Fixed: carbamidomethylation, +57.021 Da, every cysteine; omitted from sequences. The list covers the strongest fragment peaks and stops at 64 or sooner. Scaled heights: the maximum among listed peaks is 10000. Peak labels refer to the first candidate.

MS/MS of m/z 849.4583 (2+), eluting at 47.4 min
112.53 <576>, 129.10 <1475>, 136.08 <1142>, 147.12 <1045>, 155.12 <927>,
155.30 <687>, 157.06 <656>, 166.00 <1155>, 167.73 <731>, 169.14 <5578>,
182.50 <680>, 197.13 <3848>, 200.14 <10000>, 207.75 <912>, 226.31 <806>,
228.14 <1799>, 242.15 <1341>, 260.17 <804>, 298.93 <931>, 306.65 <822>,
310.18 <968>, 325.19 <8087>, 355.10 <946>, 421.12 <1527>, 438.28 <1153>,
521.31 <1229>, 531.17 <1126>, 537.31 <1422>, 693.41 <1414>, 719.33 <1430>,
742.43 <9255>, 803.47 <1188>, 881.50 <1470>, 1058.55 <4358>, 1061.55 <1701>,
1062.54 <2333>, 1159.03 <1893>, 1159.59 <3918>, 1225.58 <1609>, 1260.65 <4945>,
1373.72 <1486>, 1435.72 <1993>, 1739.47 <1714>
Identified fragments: 147.12 (y1), 310.18 (y2), 537.31 (y4), 693.41 (y6), 1058.55 (y9), 1159.59 (y10), 1260.65 (y11), 1373.72 (y12), 197.13 (b2), 325.19 (b3), 438.28 (b4), 1062.54 (b10), 129.10 (y1-H2O), 521.31 (b5-H2O), 169.14 (a2), 200.14 (internal VQ-CO), 228.14 (internal VQ), 242.15 (internal QL), 136.08 (immonium Y)
Suggested sequence: PVQLTTYAMGVNIYK [confident]
PTMs: none; Theoretical neutral mass: 1696.8858 Da; Explained intensity: 62%; Cleavages seen: 10 of 14; Protein's organism: Homo sapiens; Neutral mass: 1696.902 Da; Residues the ladder does not order: P1-V2, Y7-M9, N12-I13

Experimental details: Species sampled: Homo sapiens. Fragmentation was carried out by HCD.